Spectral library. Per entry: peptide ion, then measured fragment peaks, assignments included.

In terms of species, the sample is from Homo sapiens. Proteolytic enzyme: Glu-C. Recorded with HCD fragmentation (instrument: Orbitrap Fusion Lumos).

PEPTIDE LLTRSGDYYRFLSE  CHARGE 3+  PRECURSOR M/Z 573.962
pk 101.071 5, pk 102.055 9 imm(E), pk 110.071 13, pk 115.087 4, pk 120.081 25 imm(F),
pk 122.081 5, pk 129.102 100, pk 130.050 13 y1-H2O, pk 136.076 25 imm(Y), pk 141.102 5,
pk 143.082 3, pk 148.061 42 y1, pk 159.092 3, pk 159.113 5, pk 169.097 8,
pk 169.134 4, pk 173.129 10, pk 178.255 37, pk 183.149 10, pk 186.124 3,
pk 187.108 6, pk 187.144 4, pk 197.128 4, pk 199.181 25 a2, pk 200.139 7,
pk 201.124 7, pk 211.144 8, pk 216.134 3, pk 217.082 10 y2-H2O, pk 219.113 8,
pk 226.155 11, pk 227.176 8 b2, pk 233.164 3, pk 235.093 23 y2, pk 242.150 4,
pk 245.114 11, pk 257.197 4, pk 261.145 7, pk 263.088 5, pk 267.117 10,
pk 282.182 5, pk 295.110 5, pk 296.197 12, pk 314.208 5, pk 315.131 3,
pk 316.152 4, pk 341.184 3, pk 354.251 3, pk 377.130 4, pk 427.291 3,
pk 482.220 3, pk 482.308 4, pk 505.259 8, pk 509.726 8, pk 517.238 6,
pk 526.088 3, pk 546.657 3, pk 551.768 3, pk 555.239 4, pk 556.313 5,
pk 557.280 4, pk 565.326 8, pk 592.315 3, pk 597.811 4, pk 613.323 12 b10^2+,
pk 616.816 3, pk 630.170 4, pk 630.319 4, pk 635.319 4, pk 651.348 4 y5,
pk 660.331 3, pk 672.857 10, pk 674.324 4, pk 674.381 8, pk 681.849 3,
pk 686.360 6, pk 686.854 12 b11^2+, pk 720.895 3, pk 729.400 20, pk 738.348 5 y12-H2O^2+,
pk 739.932 4, pk 743.402 29 b7, pk 747.357 52 y12^2+, pk 751.359 4, pk 769.703 3,
pk 772.916 14, pk 777.910 9 b13-H2O^2+, pk 782.387 8, pk 786.911 12 b13^2+, pk 787.416 14 b13^2+ isotope,
pk 794.894 5 y13-H2O^2+, pk 803.898 35 y13^2+, pk 810.282 4, pk 814.411 6 y6, pk 828.295 5,
pk 853.425 15, pk 907.473 4, pk 941.380 4, pk 977.477 7 y7, pk 1125.506 9
Probability correct: 0.99